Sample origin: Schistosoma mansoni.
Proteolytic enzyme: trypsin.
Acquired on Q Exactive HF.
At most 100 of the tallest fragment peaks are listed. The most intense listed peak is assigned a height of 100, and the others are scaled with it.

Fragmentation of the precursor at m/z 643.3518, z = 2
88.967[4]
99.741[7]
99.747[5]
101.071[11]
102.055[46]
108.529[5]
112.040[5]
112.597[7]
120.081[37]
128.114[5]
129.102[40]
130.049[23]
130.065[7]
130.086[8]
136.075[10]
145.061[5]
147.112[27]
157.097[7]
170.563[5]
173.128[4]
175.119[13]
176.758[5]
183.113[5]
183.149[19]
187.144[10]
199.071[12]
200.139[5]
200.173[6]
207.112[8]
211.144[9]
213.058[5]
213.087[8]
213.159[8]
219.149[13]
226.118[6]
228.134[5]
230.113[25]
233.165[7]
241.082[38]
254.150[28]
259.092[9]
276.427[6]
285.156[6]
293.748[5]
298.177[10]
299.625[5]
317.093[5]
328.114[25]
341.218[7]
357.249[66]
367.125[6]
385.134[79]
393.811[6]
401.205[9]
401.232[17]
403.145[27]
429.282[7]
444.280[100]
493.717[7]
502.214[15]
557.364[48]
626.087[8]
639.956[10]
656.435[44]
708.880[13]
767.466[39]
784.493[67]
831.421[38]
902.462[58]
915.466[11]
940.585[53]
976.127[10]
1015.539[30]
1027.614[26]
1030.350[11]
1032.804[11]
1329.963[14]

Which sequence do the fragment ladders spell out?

The 2+ precursor at m/z 643.3518 corresponds to a neutral mass of 1284.689 Da.

Stepping through the y ions from the C-terminus, beginning from water plus a proton (19.018):
y1 147.112: +128.094 = K
y3 357.249: +210.137 = a mass that would fit L/I + P
y4 444.280: +87.031 = S
y5 557.364: +113.084 = L/I
y6 656.435: +99.071 = V
y7 784.493: +128.058 = Q
y ion 940.585: +156.092 = a mass that would fit R, or G + V
y ion 1027.614: +87.029 = S
Final y -> MH+: 258.08 = maybe E + E

b ladder from the N-terminus, baseline proton = 1.007:
b1 130.049: +129.042 = maybe E
b2 259.092: +129.043 = E
b4 403.145: +144.053 = a mass that would fit G + S
b5 502.214: +99.069 = V

From b 403.145, y 940.585 and the neutral mass: 57.03 = G

So far the sequence reads (129.042 Da)ESGVQVLS(210.137 Da)K, with masses in place of the unread parts. Mass does not tell L from I, so L stands for either.

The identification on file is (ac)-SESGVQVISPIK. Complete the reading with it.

(ac)-S accounts for the 129.042 gap (calc. 129.043).
PI accounts for the 210.137 gap (calc. 210.137).
Peptide mass: 1284.693 Da (calculated).

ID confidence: 0.99
Identified fragments: 101.071 immonium Q; 102.055 a1; 129.102 y1-H2O; 130.049 b1; 130.086 y1-NH3; 145.061 internal SG; 147.112 y1; 157.097 internal GV; 183.149 internal PI-CO; 200.139 internal VQ-CO; 211.144 internal PI; 213.159 internal VI; 228.134 internal VQ; 241.082 b2-H2O; 259.092 b2; 285.156 internal GVQ; 298.177 internal ISP; 328.114 b3-H2O; 341.218 internal QVI; 357.249 y3; 385.134 b4-H2O; 403.145 b4; 444.280 y4; 502.214 b5; 557.364 y5; 656.435 y6; 767.466 y7-NH3; 784.493 y7; 940.585 y9; 1027.614 y10